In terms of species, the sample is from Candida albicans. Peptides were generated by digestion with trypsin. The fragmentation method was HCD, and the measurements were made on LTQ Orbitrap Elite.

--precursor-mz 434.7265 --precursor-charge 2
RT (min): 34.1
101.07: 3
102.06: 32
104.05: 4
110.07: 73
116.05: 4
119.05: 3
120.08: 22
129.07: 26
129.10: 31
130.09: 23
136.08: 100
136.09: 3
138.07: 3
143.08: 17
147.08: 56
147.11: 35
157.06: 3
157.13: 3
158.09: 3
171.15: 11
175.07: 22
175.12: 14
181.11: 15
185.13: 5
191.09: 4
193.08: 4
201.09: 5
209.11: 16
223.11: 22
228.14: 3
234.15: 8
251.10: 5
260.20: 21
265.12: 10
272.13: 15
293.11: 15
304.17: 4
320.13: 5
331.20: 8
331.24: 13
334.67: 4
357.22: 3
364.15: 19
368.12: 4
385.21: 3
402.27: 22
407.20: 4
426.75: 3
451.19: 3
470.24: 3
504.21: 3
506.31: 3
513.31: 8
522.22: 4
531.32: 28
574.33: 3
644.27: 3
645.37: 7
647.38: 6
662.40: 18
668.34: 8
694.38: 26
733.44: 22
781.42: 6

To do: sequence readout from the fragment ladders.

With a charge of 2+, the precursor at m/z 434.7265 amounts to 867.438 Da as a neutral molecule.

y ions read from the C-terminal end; the starting point is water plus a proton (19.018):
y1 147.11: +128.09 = K
y2 260.20: +113.09 = L/I
y3 331.24: +71.04 = A
y4 402.27: +71.03 = A
y5 531.32: +129.05 = E
y6 694.38: +163.06 = Y
y7 781.42: +87.04 = S
MH+ exceeds the last y ion by 87.03, corresponding to S

Answer: the peptide is SSYEAALK, with calculated mass 867.434 Da. The ladders do not distinguish L from I.

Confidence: 99%
Ions assigned: 102.06: immonium E, 129.10: y1-H2O, 130.09: y1-NH3, 136.08: immonium Y, 143.08: internal-AA, 147.08: a2, 147.11: y1, 157.06: b2-H2O, 157.13: internal-AL-CO, 175.07: b2, 185.13: internal-AL, 201.09: internal-EA, 223.11: internal-SY-CO, 251.10: internal-SY, 260.20: y2, 265.12: internal-YE-CO, 272.13: internal-EAA, 293.11: internal-YE, 320.13: b3-H2O, 331.24: y3, 364.15: internal-YEA, 385.21: internal-EAAL, 402.27: y4, 451.19: internal-SYEA, 513.31: y5-H2O, 531.32: y5, 694.38: y6, 781.42: y7